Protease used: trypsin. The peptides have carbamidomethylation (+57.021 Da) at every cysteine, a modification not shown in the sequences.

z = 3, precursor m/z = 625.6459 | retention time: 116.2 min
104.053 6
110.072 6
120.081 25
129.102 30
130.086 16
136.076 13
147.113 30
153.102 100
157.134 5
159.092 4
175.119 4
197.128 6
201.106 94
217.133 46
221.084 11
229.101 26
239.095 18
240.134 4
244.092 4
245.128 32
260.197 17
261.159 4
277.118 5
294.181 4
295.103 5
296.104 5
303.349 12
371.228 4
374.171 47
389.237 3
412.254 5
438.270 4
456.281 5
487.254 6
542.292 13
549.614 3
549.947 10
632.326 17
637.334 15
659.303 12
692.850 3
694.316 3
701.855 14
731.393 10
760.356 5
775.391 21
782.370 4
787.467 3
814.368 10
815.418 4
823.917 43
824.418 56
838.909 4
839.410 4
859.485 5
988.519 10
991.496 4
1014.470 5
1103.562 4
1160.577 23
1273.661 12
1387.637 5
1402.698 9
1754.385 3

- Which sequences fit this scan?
  PMPFELGDEKVNEEIK - 99%

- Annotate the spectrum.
  M immonium = 104.05; F immonium = 120.08; y1-H2O = 129.10; y1-NH3 = 130.09; y1 = 147.11; a2 = 201.11; PF-CO internal = 217.13; b2 = 229.10; NE internal = 244.09; PF internal = 245.13; y2 = 260.20; FE internal = 277.12; y3-H2O = 371.23; PFE internal = 374.17; y3 = 389.24; PFEL internal = 487.25; y14+++ = 549.61; y5 = 632.33; y11++ = 637.33; PFELGD internal = 659.30; y12-H2O++ = 692.85; y12++ = 701.86; y6 = 731.39; y13++ = 775.39; y14++ = 823.92; y14++ isotope = 824.42; y7 = 859.49; y9 = 1103.56; y10 = 1160.58; y11 = 1273.66; y12 = 1402.70